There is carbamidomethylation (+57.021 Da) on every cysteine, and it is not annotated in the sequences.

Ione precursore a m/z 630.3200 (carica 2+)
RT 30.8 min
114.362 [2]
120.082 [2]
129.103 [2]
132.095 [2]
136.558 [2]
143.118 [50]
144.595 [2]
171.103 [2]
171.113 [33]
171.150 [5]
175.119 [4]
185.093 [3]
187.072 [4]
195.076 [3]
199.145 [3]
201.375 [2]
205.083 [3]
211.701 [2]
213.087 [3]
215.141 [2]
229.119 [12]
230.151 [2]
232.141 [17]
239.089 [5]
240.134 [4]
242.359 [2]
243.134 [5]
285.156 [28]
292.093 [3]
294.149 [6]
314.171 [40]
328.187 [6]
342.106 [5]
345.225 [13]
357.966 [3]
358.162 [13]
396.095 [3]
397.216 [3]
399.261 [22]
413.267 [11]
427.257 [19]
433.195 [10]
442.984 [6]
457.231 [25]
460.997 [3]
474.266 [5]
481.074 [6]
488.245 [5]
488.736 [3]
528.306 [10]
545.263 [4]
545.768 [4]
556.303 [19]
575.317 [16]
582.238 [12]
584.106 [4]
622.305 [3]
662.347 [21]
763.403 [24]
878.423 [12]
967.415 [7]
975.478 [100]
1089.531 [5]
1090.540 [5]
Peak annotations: 143.118 a_2, 171.113 b_2, 175.119 y_1, 185.093 internal PD-CO, 213.087 internal PD, 215.141 internal EI-CO, 232.141 y_2, 243.134 internal EI, 285.156 b_3, 345.225 y_3, 474.266 y_4, 488.245 y_9 2+, 545.263 y_10 2+, 545.768 y_10 2+ 13C, 575.317 y_5, 662.347 y_6, 763.403 y_7, 878.423 y_8, 975.478 y_9, 1089.531 y_10, 1090.540 y_10 13C
Best candidate: GINPDTSTEIGR (very likely)
Theoretical neutral mass: 1258.6153 Da; Mass error: +8.0 ppm; Cleavages seen: 10 of 11

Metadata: This sample is of Homo sapiens origin. The data were collected using HCD fragmentation.